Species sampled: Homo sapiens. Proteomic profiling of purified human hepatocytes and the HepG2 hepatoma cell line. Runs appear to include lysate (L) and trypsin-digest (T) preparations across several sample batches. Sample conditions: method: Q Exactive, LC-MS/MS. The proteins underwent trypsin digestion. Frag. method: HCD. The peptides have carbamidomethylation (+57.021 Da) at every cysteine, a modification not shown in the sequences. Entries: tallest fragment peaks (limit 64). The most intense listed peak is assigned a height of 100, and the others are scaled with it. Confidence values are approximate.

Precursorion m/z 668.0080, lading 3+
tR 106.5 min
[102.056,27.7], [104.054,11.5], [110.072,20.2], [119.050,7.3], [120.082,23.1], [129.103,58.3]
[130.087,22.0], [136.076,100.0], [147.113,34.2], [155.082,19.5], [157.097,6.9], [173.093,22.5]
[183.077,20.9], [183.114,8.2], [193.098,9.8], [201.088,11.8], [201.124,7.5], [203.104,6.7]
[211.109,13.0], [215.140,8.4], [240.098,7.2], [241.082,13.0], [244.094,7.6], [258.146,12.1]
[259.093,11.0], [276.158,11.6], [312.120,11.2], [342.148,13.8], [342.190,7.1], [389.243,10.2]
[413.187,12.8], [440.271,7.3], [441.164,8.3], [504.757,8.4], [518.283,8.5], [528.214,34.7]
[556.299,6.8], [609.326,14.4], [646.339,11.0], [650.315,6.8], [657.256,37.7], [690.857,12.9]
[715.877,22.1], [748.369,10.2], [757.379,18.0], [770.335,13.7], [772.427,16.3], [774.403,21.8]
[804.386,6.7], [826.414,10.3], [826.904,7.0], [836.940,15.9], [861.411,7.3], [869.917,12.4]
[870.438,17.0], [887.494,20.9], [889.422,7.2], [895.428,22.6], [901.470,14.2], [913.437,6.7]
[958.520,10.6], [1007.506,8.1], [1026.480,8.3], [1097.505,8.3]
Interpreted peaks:
147.113,y1+
276.158,y2+
389.243,y3+
518.283,y4+
646.339,y5+
774.403,y6+
887.494,y7+
958.520,y8+
715.877,y12++
772.427,y13++
836.940,y14++
901.470,y15++
201.088,b2+
913.437,b8+
129.103,y1-H2O+
130.087,y1-NH3+
258.146,y2-H2O+
757.379,y6-NH3+
183.077,b2-H2O+
312.120,b3-H2O+
441.164,b4-H2O+
895.428,b8-H2O+
1026.480,b9-H2O+
1097.505,b10-H2O+
102.056,a1+
173.093,a2+
241.082,EE-H2O internal
259.093,EE internal
342.190,ARN internal
104.054,immonium M
Match: EAEELARNMAIQQELEK
Conf.: 0.99
Not ruled out: none
Molecular formula: C83H140N24O31S | Intensity explained: 50% | Taxon: Homo sapiens | Order not shown by the fragments: E1-A2, A6-N8